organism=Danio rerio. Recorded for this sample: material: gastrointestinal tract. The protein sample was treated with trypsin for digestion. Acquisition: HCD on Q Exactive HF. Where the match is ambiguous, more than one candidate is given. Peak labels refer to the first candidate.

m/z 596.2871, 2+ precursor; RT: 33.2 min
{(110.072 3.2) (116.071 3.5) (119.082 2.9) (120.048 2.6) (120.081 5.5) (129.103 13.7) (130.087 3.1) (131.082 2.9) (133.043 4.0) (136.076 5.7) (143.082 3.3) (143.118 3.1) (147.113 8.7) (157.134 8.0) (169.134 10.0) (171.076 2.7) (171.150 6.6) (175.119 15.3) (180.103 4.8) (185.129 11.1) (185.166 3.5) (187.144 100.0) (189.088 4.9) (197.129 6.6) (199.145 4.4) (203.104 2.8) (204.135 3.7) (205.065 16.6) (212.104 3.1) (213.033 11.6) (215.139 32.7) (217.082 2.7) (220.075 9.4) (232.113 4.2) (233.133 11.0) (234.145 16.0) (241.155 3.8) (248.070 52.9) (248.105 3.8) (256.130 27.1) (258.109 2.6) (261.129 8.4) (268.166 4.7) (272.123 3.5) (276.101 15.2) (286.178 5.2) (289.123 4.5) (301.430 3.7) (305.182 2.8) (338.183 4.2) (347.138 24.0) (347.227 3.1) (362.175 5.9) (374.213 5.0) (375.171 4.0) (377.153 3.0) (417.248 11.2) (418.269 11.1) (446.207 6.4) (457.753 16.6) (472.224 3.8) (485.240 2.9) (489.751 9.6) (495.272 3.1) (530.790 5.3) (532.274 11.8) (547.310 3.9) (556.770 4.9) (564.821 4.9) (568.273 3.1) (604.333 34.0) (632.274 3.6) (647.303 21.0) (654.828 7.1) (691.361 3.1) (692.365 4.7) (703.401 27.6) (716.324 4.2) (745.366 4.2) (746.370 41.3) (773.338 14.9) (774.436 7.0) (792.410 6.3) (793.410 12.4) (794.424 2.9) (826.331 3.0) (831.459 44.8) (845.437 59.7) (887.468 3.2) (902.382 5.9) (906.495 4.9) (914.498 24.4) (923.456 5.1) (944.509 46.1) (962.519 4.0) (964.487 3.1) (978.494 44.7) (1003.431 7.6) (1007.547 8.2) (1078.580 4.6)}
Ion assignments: immonium C(cam) 133.043; y1+ 175.119; a2+ 220.075; b2+ 248.070; b3+ 347.138; y3+ 417.248; b4+ 446.207; y4+ 532.274; y5+ 647.303; y6+ 746.370; y7+ 845.437; y8+ 944.509
Best match: SC[+57.0215]VVVDDIER (0.99)
Mods: carbamidomethylation on C2; Elemental formula: C48H82N14O19S; Calculated monoisotopic mass: 1190.5601 Da; Mass error: -0.4 ppm; Explained intensity: 27%; Precursor neutral mass: 1190.560 Da; Specificity: one end was not made by the enzyme; Order not fixed by the main ion series: S1-C2, I8-E9